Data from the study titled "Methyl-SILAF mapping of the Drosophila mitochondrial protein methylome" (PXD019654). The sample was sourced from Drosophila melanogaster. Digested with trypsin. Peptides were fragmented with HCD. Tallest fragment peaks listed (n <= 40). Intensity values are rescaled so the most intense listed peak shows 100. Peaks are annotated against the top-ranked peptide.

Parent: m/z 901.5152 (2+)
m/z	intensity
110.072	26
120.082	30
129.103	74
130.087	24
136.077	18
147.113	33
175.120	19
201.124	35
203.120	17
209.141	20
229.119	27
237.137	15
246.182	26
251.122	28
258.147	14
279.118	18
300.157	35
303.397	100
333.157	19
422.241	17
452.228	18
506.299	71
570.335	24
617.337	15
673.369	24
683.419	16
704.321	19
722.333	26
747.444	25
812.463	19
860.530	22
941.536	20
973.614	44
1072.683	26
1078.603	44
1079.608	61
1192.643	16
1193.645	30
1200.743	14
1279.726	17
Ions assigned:
y1-H2O	129.103
y4	506.299
y8	973.614
b3	300.157
a2	201.124
y1	147.113
b2	229.119
y2	246.182
y9	1072.683
y6	747.444
y1-NH3	130.087
y7	860.530
Y immonium	136.077
y5-NH3	617.337
y10	1200.743
Candidates:
  DIASSQQVLILQPYVK 0.99
Modified residues: none | Molecular formula: C82H136N20O25 | Monoisotopic mass: 1800.9985 Da | Precursor mass error: +9.6 ppm | Explained intensity: 43% | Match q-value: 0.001 | Neutral mass: 1801.016 Da